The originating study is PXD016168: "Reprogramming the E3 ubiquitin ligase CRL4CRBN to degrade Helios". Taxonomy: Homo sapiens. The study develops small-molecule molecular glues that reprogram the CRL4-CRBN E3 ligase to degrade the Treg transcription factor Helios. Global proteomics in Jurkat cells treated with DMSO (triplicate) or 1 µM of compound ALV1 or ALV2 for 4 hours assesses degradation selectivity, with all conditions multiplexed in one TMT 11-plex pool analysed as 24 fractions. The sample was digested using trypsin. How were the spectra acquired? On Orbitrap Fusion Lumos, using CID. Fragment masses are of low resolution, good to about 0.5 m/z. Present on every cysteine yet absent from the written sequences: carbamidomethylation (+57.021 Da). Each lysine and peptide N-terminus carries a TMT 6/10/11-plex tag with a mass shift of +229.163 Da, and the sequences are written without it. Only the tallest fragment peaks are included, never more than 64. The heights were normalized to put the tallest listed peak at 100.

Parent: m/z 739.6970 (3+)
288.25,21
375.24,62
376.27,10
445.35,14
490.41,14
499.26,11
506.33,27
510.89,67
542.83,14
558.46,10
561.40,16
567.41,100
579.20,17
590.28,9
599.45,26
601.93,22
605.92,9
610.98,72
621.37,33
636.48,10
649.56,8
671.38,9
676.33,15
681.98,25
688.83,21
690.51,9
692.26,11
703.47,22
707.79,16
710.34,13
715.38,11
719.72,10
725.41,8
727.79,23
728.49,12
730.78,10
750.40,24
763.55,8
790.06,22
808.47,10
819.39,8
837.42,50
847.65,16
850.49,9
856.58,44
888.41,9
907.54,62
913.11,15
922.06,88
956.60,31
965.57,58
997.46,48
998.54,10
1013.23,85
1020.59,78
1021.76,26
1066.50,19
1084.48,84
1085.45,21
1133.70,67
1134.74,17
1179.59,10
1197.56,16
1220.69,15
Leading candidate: FLADSSGLLSCSEDMSIR - 99%
Formula: C90[13C]4H154N23[15N]O33S2
Theoretical neutral mass: 2216.0656 Da
Backbone bonds with an ion: 14 of 17
Protein: TAF5-like RNA polymerase II p300/CBP-associated factor-associated factor 65 kDa subunit 5L (TAF5L, O75529)
Residues: 350-367
Species: Homo sapiens
Order not shown by the fragments: F1-L2, D4-S5, I17-R18
Assigned peaks: y2 +IR 288.25; y3 +S 375.24; y4 +M 506.33; y5 +D 621.37; y6 +E 750.40; y7 +S 837.42; y8 +C 997.46; y8++ 499.26; y9 +S 1084.48; y9++ 542.83; y10 +L 1197.56; y10++ 599.45; y13++ +SGL 727.79; b2 +FL 490.41; b3 +A 561.40; b5 +DS 763.55; b6 +S 850.49; b7 +G 907.54; b8 +L 1020.59; b9 +L 1133.70; b9++ 567.41; b10 +S 1220.69; b10++ 610.98; b14++ 856.58; b15++ +M 922.06; b16++ +S 965.57; y7-H2O 819.39; y9-H2O 1066.50; y10-H2O 1179.59; b9-H2O++ 558.46; b10-H2O++ 601.93; b11-H2O++ 681.98; b12-H2O++ 725.41; b13-H2O++ 790.06; b14-H2O++ 847.65; b15-H2O++ 913.11; b16-H2O++ 956.60; b17-H2O++ 1013.23; y3 iso1 376.27; y8 iso1 998.54; b8 iso1 1021.76; y9 iso1 1085.45; b9 iso1 1134.74